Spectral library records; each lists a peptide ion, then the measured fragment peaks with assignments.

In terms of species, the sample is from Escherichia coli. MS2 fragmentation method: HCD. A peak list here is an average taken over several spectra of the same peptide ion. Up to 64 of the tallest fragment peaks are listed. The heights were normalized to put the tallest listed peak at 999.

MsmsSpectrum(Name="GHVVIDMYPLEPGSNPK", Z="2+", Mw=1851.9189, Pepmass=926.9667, peakList={
    129.102: (29, "y1-H2O"),
    136.076: (56, "Y immonium"),
    147.113: (55, "y1"),
    167.093: (119, "a2"),
    175.119: 150,
    178.061: 124,
    186.124: 23,
    187.072: 44,
    193.097: 26,
    195.088: (999, "b2"),
    201.123: 65,
    204.134: 96,
    213.846: 103,
    213.860: 104,
    213.870: 61,
    213.878: 22,
    213.887: 26,
    226.155: (25, "y2-H2O"),
    231.097: 22,
    244.092: 47,
    244.165: (108, "y2"),
    266.161: (55, "a3"),
    276.146: (68, "b3-H2O"),
    286.140: 60,
    288.203: 170,
    294.156: (993, "b3"),
    300.156: 23,
    300.191: 58,
    301.780: 151,
    327.130: 23,
    358.209: (32, "y3"),
    365.230: (76, "a4"),
    393.224: (444, "b4"),
    407.238: 29,
    459.267: 63,
    478.313: (31, "a5"),
    483.219: 22,
    497.272: 135,
    498.127: 79,
    498.205: 26,
    506.308: (117, "b5"),
    581.303: (32, "y6-H2O"),
    582.288: (70, "y6-NH3"),
    599.260: 28,
    599.314: (767, "y6"),
    621.333: (136, "b6"),
    700.411: 70,
    724.381: (23, "a7"),
    728.358: (65, "y7"),
    734.419: 69,
    752.375: (138, "b7"),
    915.439: (131, "b8"),
    938.493: (413, "y9"),
    999.581: 27,
    1101.556: (154, "y10"),
    1143.605: 23,
    1232.598: (127, "y11"),
    1240.655: 67,
    1347.623: (178, "y12"),
    1460.706: (163, "y13"),
    1559.773: (119, "y14"),
    1572.802: 29,
    1658.841: (29, "y15"),
    1742.911: 22
})
Est. probability: 0.99

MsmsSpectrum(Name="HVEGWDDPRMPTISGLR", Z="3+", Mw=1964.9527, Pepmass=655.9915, peakList={
    136.076: 17,
    143.118: (16, "internal GL-CO"),
    147.113: 13,
    158.093: (12, "y1-NH3"),
    159.092: (13, "W immonium"),
    164.119: 30,
    169.134: 12,
    171.113: (10, "internal GL"),
    175.119: (62, "y1"),
    183.150: 11,
    197.129: (11, "internal TI-H2O"),
    201.124: (14, "internal IS"),
    209.105: 41,
    209.140: (163, "a2"),
    213.087: (18, "internal DP"),
    215.139: (19, "internal TI"),
    226.119: 93,
    229.156: 13,
    237.135: (160, "b2"),
    244.130: 32,
    254.161: (33, "internal PR"),
    341.182: 13,
    348.167: (60, "b3-H2O"),
    366.178: (22, "b3"),
    456.283: 109,
    542.312: 11,
    555.317: (18, "y10-H2O(2+)"),
    555.811: (36, "y10-NH3(2+)"),
    556.796: 94,
    564.322: (999, "y10(2+)"),
    581.282: (13, "a5"),
    603.204: 14,
    609.278: (14, "b5"),
    628.239: 29,
    638.223: 20,
    724.305: (17, "b6"),
    743.442: (45, "y7"),
    800.901: (19, "y14(2+)"),
    839.332: (164, "b7"),
    840.324: (61, "b7 isotope"),
    856.418: (11, "y15-H2O(2+)"),
    865.421: (61, "y15(2+)"),
    874.482: (45, "y8"),
    914.956: (28, "y16(2+)"),
    925.532: 13,
    953.525: 16
})
Est. probability: 0.99